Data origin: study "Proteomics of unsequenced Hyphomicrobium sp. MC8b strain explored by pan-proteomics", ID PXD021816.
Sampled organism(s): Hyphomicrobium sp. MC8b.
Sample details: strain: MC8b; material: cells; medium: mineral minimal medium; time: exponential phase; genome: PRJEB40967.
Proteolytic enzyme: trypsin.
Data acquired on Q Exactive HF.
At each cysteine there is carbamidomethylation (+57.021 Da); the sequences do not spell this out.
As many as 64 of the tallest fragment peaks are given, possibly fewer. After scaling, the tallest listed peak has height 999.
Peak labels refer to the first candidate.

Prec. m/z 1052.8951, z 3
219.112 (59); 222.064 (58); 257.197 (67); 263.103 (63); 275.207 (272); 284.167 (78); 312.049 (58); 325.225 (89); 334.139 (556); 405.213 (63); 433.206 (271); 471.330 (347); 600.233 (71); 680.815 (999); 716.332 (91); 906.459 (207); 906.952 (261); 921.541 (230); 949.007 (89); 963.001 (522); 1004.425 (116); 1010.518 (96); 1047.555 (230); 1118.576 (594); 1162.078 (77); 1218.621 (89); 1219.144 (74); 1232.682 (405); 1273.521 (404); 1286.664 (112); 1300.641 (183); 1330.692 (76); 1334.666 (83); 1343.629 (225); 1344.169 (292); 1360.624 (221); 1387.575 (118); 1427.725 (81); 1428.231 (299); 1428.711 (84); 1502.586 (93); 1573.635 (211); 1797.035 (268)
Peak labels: 257.20 -> y2-H2O; 275.21 -> y2; 325.23 -> int PVK; 471.33 -> y4; 680.82 -> b12(2+); 716.33 -> b13(2+); 906.46 -> b17(2+); 921.54 -> y8; 963.00 -> b18(2+); 1118.58 -> b21(2+); 1162.08 -> b22(2+); 1218.62 -> b23(2+); 1232.68 -> y11; 1334.67 -> b25-H2O(2+); 1360.62 -> b12; 1797.04 -> y17
Suggested sequence: GYVASDRNRPEDAPIGLIPVDSLYSPVKK
Posterior probability: 0.90
Modifications: none | Molecular formula: C141H226N38O44 | Monoisotopic mass: 3155.6615 Da | Bond coverage: 9 of 28 | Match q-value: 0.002 | Observed mass: 3155.663 Da | Residues the ladder does not order: G1-D12, P14-L17, P19-D21, Y24-S25, P26-V27